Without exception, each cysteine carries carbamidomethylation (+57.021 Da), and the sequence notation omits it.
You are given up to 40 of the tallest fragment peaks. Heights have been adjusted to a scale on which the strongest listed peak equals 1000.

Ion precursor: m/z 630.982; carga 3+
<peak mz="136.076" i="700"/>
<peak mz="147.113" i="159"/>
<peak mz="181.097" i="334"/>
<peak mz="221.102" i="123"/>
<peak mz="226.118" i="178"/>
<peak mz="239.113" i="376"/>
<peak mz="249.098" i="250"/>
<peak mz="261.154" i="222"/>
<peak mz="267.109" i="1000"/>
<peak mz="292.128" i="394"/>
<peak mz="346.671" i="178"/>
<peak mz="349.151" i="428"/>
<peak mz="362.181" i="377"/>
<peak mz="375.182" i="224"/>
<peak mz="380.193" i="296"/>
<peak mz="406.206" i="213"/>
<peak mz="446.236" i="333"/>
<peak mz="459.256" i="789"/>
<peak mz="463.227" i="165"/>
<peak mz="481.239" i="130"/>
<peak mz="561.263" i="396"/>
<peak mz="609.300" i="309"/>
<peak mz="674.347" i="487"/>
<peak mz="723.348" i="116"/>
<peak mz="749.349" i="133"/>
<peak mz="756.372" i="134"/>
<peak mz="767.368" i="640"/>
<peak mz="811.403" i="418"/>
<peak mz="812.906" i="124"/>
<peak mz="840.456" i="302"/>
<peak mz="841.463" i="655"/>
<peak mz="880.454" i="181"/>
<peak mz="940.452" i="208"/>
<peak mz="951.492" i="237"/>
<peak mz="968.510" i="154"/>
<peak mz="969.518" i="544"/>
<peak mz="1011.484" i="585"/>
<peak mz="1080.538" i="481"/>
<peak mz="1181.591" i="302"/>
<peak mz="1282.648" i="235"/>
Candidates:
1. HEITQTGIAEHLDGQNK [99%]
PTMs: none | Elemental formula: C79H127N25O29 | Cleavages seen: 14 of 16 | Species: Sordaria macrospora | Neutral mass: 1889.924 Da | Order not fixed by the main ion series: H1-E2, G14-Q15
Ion assignments: 147.113 is y1, 261.154 is y2, 446.236 is y4, 561.263 is y5, 674.347 is y6, 811.403 is y7, 406.206 is y7++, 940.452 is y8, 1011.484 is y9, 1181.591 is y11, 1282.648 is y12, 756.372 is y14++, 267.109 is b2, 380.193 is b3, 481.239 is b4, 609.300 is b5, 767.368 is b7, 880.454 is b8, 951.492 is b9, 1080.538 is b10, 723.348 is b13++, 249.098 is b2-H2O, 362.181 is b3-H2O, 463.227 is b4-H2O, 346.671 is b6-H2O++, 749.349 is b7-H2O, 375.182 is b7-H2O++, 239.113 is a2
Probable second peptide in the scan: YQGAPNGLPTNK (2+, m/z 630.32): 292.128 is b2, 349.151 is b3, 459.256 is y4, 840.456 is y8, 968.510 is y10

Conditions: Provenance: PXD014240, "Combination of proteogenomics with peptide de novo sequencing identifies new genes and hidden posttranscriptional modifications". Taxon: Sordaria macrospora. Recorded for this sample: strain: R19027 (wild type); genotype: wild type; genome: PRJNA391581; material: mycelium; time: 7 days; medium: BMM liquid medium; method: trypsin digestion, pH 8. The proteins were cleaved with trypsin.